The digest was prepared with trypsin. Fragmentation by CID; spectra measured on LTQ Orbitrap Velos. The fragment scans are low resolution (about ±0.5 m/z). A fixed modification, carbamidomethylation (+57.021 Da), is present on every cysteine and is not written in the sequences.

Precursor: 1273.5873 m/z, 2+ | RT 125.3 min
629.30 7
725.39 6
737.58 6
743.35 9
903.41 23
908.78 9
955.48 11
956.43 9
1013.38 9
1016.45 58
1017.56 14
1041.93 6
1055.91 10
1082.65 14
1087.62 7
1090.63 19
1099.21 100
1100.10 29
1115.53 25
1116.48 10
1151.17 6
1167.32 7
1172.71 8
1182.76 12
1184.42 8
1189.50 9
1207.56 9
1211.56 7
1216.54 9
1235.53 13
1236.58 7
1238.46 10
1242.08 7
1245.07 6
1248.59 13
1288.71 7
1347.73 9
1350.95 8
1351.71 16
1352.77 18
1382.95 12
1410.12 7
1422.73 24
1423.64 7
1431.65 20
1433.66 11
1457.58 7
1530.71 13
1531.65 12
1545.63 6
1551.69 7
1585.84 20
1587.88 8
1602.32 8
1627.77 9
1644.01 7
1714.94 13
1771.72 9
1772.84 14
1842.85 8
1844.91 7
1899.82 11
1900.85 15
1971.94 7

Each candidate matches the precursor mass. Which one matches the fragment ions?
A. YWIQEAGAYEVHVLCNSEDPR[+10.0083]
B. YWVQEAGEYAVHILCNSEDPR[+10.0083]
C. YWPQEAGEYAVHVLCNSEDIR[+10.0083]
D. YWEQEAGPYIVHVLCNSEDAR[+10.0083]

C, peptide YWPQEAGEYAVHVLCNSEDIR[+10.0083]. Count the b and y ions that match: 5 for A, 2 for B, 16 for C and 4 for D.

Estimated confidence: very high
Marked peaks: {"1099.21": "y19++", "1016.45": "y8", "1115.53": "y9", "1422.73": "y12", "903.41": "y7", "1585.84": "y13", "1431.65": "b12", "1351.71": "y11", "1900.85": "b16-NH3", "1017.56": "y8 isotope", "1235.53": "y10-NH3", "1714.94": "y14", "1530.71": "b13", "1531.65": "b13 isotope", "1899.82": "b16-H2O", "1116.48": "y9 isotope", "1771.72": "y15", "743.35": "y6", "1842.85": "y16", "1423.64": "y12 isotope", "1971.94": "y17", "629.30": "y5", "1236.58": "y10-NH3 isotope", "725.39": "y6-H2O"}